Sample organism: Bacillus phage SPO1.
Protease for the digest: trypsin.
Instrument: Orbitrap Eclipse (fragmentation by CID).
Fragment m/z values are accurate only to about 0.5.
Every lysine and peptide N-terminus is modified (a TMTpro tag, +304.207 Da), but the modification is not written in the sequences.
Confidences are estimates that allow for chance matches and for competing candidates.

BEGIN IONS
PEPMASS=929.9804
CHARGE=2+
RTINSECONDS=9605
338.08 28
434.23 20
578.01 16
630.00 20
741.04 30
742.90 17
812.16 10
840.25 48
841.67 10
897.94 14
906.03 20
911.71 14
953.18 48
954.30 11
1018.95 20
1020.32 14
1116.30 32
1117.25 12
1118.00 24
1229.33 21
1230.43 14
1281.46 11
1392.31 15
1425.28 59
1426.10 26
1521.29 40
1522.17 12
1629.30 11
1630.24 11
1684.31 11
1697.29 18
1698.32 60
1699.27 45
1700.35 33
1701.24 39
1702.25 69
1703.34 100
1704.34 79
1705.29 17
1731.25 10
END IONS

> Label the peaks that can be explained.
338.08 (y(2)), 630.00 (y(4)), 742.90 (y(5)), 906.03 (y(6)), 1281.46 (y(9)), 1425.28 (y(11)), 434.23 (b(1)), 578.01 (b(3)), 741.04 (b(4)), 840.25 (b(5)), 953.18 (b(6)), 1116.30 (b(7)), 1229.33 (b(8)), 1392.31 (b(9)), 1521.29 (b(10)), 812.16 (a(5)), 954.30 (b(6) isotope), 1117.25 (b(7) isotope), 1230.43 (b(8) isotope), 1426.10 (y(11) isotope), 1522.17 (b(10) isotope)

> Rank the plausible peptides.
1. EGSYVLYLYEYR | 0.99

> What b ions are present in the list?
b1, b3, b4, b5, b6, b7, b8, b9 and b10.